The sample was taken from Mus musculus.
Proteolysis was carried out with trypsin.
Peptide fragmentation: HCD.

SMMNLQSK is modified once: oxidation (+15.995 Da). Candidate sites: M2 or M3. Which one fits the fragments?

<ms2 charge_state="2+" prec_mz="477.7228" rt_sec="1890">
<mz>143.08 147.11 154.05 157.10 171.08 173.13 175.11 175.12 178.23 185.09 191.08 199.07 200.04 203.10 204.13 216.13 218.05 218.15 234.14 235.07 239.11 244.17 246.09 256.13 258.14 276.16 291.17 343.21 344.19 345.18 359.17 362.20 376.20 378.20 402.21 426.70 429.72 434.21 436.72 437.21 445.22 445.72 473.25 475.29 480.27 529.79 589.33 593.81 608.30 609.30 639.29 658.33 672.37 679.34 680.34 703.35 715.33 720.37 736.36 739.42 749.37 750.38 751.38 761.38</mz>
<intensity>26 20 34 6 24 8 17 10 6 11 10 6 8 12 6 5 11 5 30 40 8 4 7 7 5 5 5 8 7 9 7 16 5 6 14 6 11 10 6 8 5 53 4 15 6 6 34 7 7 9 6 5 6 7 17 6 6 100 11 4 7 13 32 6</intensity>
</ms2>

The modification resides on M2; written in full, SM[Oxidation]MNLQSK. The evidence from b2 at 235.07 and y6 at 720.37 fits M2 and not M3.

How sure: 0.99
Peak assignments: 147.11: y1, 171.08: b2-CH4SO, 216.13: y2-H2O, 234.14: y2, 235.07: b2, 344.19: y3-H2O, 345.18: y3-NH3, 359.17: int. MNL, 362.20: y3, 402.21: y7-CH4SO^2, 434.21: y7^2, 445.72: precursor-CH4SO^2, 475.29: y4, 589.33: y5, 703.35: y6-NH3, 720.37: y6